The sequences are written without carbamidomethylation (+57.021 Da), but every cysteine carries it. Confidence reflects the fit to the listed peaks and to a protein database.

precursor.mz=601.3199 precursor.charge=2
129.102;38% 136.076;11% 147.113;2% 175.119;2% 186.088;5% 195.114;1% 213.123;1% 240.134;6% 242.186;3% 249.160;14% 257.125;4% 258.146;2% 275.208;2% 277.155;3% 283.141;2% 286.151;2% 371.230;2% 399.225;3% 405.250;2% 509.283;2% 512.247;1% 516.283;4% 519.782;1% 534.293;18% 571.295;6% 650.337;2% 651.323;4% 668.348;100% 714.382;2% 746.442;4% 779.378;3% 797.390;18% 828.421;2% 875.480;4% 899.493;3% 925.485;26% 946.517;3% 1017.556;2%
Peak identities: y1 +R at 175.12, y5 at 571.30, y5²⁺ at 286.15, y6 +P at 668.35, y7 +E at 797.39, y8 +K at 925.49, b2 +YL at 277.16, b3 +K at 405.25, b4 +E at 534.29, y6-NH3 at 651.32, y7-H2O at 779.38, b4-H2O at 516.28, a2 at 249.16, QG internal at 186.09, PP internal at 195.11, KE-H2O internal at 240.13, LK internal at 242.19, KE internal at 258.15, PQG internal at 283.14, LKE internal at 371.23, imm. Y at 136.08
Suggested sequence: YLKEPPQGNR (confidence 0.99)
Error: +0.1 ppm
Bond coverage: 5 of 9
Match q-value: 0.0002
Protein: 3-methylcrotonyl-CoA carboxylase, putative (Tb08.10K10.840, Q57YQ4)
Species: Trypanosoma brucei
Residues the ladder does not order: Y1-L2, P6-N9

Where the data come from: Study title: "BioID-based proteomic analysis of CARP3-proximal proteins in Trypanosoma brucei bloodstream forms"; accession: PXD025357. Sample species: Trypanosoma brucei. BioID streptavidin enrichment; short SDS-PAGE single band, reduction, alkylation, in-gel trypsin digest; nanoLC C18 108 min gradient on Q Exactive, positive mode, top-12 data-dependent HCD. The digestion used trypsin. Acquisition was done on Q Exactive. Peaks come from MaxQuant's processed lists, in which most multiply charged fragments are given as 1+.